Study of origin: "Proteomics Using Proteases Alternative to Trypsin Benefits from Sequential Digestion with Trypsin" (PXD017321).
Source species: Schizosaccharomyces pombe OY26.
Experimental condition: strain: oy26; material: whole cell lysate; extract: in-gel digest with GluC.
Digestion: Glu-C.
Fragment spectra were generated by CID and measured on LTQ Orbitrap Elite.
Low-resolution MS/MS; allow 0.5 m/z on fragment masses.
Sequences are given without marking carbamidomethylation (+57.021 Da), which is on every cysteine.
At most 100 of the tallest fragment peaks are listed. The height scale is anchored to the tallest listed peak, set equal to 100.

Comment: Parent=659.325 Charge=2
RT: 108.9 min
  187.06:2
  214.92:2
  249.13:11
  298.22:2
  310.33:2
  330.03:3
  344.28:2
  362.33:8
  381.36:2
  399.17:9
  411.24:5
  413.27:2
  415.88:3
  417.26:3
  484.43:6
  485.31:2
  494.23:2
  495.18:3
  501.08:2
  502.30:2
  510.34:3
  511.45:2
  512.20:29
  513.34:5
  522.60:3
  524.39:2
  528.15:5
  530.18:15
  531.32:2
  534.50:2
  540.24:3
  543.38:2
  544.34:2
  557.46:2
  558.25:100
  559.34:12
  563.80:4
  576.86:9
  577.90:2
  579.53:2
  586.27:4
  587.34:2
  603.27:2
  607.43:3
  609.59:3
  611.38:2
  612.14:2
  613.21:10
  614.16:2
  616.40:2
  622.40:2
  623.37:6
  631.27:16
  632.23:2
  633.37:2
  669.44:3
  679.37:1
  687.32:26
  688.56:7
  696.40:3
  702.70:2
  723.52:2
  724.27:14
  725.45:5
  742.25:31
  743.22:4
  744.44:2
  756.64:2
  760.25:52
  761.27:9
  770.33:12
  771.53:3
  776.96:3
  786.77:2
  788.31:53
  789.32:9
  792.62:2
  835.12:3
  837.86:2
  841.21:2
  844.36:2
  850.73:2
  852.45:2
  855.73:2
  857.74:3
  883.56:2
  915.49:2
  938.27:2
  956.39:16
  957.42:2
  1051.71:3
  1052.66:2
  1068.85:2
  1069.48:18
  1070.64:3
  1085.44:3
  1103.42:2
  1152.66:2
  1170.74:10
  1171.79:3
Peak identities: 249.13 y2 +TE, 558.25 y5 +PVL, 687.32 y6 +E, 788.31 y7 +T, 330.03 b3 +DVD, 417.26 b4 +S, 530.18 b5 +I, 631.27 b6 +T, 760.25 b7 +E, 956.39 b9 +PV, 1069.48 b10 +L, 540.24 y5-H2O, 770.33 y7-H2O, 1085.44 y10-H2O, 399.17 b4-H2O, 512.20 b5-H2O, 613.21 b6-H2O, 742.25 b7-H2O, 513.34 b5-H2O M+1, 531.32 b5 M+1, 559.34 y5 M+1, 614.16 b6-H2O M+1, 632.23 b6 M+1, 743.22 b7-H2O M+1, 761.27 b7 M+1, 771.53 y7-H2O M+1, 789.32 y7 M+1, 957.42 b9 M+1, 1070.64 b10 M+1
Proposed peptides: {"DVDSITEPVLTE": "99%"}
Modified residues: none
Monoisotopic mass: 1316.6347 Da
Intensity explained: 69%
Cleavages seen: 7 of 11
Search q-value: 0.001
Protein match: Actin-related protein 2/3 complex subunit 5 (arc5, Q10316)
Protein positions: 7-18
Protein's organism: Schizosaccharomyces pombe